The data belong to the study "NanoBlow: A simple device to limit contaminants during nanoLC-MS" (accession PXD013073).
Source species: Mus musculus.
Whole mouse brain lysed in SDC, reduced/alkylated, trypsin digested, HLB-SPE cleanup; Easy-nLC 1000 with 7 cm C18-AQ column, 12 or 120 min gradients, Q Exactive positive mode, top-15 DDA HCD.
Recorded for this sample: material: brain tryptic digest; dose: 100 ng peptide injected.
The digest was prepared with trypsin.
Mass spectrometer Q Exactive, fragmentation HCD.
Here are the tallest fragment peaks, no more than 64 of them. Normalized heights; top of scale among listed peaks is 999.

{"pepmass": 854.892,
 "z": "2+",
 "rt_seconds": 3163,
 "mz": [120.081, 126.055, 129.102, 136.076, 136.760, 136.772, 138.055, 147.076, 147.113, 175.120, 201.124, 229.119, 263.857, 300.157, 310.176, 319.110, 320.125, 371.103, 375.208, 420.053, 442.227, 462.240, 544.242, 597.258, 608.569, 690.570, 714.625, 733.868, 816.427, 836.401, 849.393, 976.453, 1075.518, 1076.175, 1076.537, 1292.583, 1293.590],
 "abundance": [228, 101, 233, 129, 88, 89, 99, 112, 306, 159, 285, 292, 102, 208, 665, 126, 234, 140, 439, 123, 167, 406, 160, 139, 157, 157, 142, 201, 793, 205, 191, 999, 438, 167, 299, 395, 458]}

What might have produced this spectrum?
LDSTGC[+57.0215]VC[+57.0215]PSGLSPMK, probability 99%

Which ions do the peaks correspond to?
129.10 (y1-H2O), 147.11 (y1), 201.12 (a2), 229.12 (b2), 319.11 (internal TGC[+57.0215]), 375.21 (y3), 442.23 (internal PSGLS), 462.24 (y4), 816.43 (y8), 976.45 (y9), 1075.52 (y10), 1292.58 (y12), 1293.59 (y12 isotope)

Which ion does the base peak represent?
Ion y9 is the peak at m/z 976.453: the last 9 residues (CPSGLSPMK), charge 1+.

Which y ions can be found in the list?
y1, y3, y4, y8, y9, y10 and y12.

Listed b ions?
b2.

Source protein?
Astrotactin-1 (Astn1, Q61137), residues 631 to 646.